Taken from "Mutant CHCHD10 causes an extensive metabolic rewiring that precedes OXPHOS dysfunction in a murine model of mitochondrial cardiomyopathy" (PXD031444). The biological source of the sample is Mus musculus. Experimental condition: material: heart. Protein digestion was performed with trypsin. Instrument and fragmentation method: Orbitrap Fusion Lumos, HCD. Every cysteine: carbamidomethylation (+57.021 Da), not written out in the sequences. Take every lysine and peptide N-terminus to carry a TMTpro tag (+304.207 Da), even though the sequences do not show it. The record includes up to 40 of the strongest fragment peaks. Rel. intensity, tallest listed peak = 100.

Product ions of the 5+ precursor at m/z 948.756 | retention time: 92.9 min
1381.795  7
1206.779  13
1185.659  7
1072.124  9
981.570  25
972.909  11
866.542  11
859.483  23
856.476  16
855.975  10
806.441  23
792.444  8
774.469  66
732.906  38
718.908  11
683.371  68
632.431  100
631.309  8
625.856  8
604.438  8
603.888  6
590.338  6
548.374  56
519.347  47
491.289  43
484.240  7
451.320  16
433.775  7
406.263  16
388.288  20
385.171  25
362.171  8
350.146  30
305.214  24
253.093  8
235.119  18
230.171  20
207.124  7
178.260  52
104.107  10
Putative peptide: TILPHDPTADVFVIPAEEKPVEIQWVKPEPK (0.99)
Mods: only the fixed ones; Monoisotopic mass: 4738.7096 Da; Intensity explained: 84%; Backbone bonds with an ion: 16 of 30; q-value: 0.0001
Annotation:
* 451.320 = y1
* 548.374 = y2
* 774.469 = y4
* 1206.779 = y5
* 603.888 = y5 2+
* 972.909 = y17 3+
* 406.263 = b1
* 519.347 = b2
* 632.431 = b3
* 866.542 = b5
* 433.775 = b5 2+
* 981.570 = b6
* 491.289 = b6 2+
* 590.338 = b8 2+
* 625.856 = b9 2+
* 683.371 = b10 2+
* 732.906 = b11 2+
* 806.441 = b12 2+
* 855.975 = b13 2+
* 604.438 = a3
* 207.124 = int(PH-CO)
* 235.119 = int(PH)
* 253.093 = int(HD)
* 350.146 = int(PHD)
* 362.171 = int(DVF)
* 385.171 = int(DPTA)
* 484.240 = int(PTADV)
* 631.309 = int(PTADVF)
* 859.483 = int(PAEEK)
* 305.214 = tag ion
* 856.476 = b13 2+ 13C